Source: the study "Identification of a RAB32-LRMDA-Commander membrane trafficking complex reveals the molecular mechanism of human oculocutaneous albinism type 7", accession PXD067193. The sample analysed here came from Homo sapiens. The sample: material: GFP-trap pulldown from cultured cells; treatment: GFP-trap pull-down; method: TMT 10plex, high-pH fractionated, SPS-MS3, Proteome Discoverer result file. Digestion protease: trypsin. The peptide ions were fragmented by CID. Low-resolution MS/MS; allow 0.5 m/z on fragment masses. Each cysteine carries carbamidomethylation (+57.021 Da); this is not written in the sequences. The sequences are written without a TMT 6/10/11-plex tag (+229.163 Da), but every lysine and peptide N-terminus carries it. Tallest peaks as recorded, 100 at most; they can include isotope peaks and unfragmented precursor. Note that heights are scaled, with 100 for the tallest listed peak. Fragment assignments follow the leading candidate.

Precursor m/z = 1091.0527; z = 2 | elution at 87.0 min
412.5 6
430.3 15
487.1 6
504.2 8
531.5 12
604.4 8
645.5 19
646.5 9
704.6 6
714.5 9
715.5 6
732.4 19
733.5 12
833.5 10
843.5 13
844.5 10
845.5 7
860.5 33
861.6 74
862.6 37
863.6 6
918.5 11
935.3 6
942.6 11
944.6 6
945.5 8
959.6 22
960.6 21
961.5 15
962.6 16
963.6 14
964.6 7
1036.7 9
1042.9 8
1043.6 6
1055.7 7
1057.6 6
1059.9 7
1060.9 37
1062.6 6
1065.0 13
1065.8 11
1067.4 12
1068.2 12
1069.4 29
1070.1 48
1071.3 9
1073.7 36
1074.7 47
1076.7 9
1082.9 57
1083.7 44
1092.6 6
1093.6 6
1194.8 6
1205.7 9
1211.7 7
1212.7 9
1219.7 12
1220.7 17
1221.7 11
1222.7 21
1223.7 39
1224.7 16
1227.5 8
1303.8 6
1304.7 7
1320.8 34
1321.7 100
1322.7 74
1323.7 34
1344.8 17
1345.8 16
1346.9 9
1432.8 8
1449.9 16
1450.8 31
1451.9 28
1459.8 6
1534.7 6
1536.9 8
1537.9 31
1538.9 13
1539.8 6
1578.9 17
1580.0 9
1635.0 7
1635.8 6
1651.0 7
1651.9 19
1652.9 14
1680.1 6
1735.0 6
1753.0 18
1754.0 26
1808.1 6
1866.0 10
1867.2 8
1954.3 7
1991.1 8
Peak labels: 412.5 -> b2-H2O, 430.3 -> b2, 531.5 -> b3, 604.4 -> y5, 645.5 -> b4, 646.5 -> b4 13C, 704.6 -> a5, 714.5 -> b5-H2O or y6-H2O, 732.4 -> y6 or b5, 833.5 -> a6, 843.5 -> b6-H2O or y7-NH3, 860.5 -> y7, 861.6 -> b6, 862.6 -> b6 13C, 942.6 -> y8-NH3, 944.6 -> b7-H2O, 945.5 -> b7-NH3, 959.6 -> y8, 962.6 -> b7, 1073.7 -> b8-H2O or y9-NH3, 1082.9 -> precursor-NH3^2, 1194.8 -> a9, 1205.7 -> b9-NH3, 1219.7 -> y10, 1222.7 -> b9, 1304.7 -> b10-NH3, 1320.8 -> y11, 1321.7 -> b10, 1322.7 -> b10 13C, 1432.8 -> b11-NH3 or y12-NH3, 1449.9 -> y12 or b11, 1536.9 -> y13, 1735.0 -> y15-NH3, 1866.0 -> a15
Interpretation: SLTNSETEMVQQTQSLR [98%]
Modified residues: only the fixed ones
Calculated monoisotopic mass: 2180.0946 Da
Mass error: -1.7 ppm
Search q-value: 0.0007
Organism: Homo sapiens
Measured neutral mass: 2180.091 Da
Residues whose order the peaks leave open: S1-L2, S5-E6, E8-M9, T13-R17